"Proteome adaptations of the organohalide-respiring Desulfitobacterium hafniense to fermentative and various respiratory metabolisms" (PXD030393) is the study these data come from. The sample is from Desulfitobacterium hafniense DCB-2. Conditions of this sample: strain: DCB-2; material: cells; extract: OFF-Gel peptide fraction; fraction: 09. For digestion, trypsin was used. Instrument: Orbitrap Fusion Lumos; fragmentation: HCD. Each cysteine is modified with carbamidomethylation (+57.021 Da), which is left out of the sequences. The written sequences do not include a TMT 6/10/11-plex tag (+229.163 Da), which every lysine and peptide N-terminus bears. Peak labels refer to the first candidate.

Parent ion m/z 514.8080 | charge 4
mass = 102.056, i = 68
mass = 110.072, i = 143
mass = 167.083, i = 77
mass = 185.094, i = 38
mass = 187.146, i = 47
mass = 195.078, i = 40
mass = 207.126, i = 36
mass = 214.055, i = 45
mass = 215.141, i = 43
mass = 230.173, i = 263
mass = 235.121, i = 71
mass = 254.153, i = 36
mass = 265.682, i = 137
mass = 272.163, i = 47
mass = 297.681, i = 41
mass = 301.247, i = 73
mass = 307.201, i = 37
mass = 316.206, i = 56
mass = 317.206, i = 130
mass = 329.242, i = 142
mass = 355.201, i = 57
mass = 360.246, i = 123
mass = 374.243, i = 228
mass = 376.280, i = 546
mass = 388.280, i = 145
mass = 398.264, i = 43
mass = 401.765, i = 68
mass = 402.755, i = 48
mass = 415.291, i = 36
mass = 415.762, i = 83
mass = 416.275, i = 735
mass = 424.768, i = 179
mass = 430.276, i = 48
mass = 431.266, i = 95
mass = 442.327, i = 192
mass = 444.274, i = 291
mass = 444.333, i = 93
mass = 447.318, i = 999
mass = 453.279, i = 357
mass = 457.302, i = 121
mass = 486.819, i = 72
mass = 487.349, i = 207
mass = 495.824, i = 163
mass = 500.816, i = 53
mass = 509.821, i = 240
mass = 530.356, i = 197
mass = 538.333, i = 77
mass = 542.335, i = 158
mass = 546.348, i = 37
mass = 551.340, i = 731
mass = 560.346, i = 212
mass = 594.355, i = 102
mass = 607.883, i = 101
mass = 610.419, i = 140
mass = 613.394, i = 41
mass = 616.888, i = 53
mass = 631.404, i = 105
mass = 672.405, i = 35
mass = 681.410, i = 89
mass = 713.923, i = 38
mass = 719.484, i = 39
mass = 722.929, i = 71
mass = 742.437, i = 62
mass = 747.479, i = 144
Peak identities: 376.280 (y1) | 447.318 (y2) | 594.355 (y3) | 297.681 (y3 2+) | 329.242 (b1) | 442.327 (b2) | 610.419 (b4) | 747.479 (b5) | 374.243 (b5 2+) | 424.768 (b6 2+) | 453.279 (b7 2+) | 509.821 (b8 2+) | 560.346 (b9 2+) | 616.888 (b10 2+) | 681.410 (b11 2+) | 530.356 (y3-CH4SO) | 265.682 (y3-CH4SO 2+) | 631.404 (y4-CH4SO) | 415.762 (b6-H2O 2+) | 444.274 (b7-H2O 2+) | 500.816 (b8-H2O 2+) | 551.340 (b9-H2O 2+) | 607.883 (b10-H2O 2+) | 672.405 (b11-H2O 2+) | 722.929 (b12-H2O 2+) | 301.247 (a1) | 719.484 (a5) | 187.146 (int. LT-CO) | 207.126 (int. PH-CO) | 215.141 (int. LT) | 235.121 (int. PH) | 254.153 (int. TGL-H2O) | 272.163 (int. TGL) | 102.056 (imm. E) | 110.072 (imm. H) | 230.173 (whole tag)
Plausible peptides:
  VIAPHTGLTLETM[Oxidation]AK (near certain)
Modified residues: oxidation on M13; Calculated mass: 2055.1804 Da; Mass error: +10.9 ppm; Matched intensity: 69%; Bonds covered: 13 of 14; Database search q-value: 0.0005; Protein's organism: Desulfitobacterium hafniense; Order taken from the database: A3-P4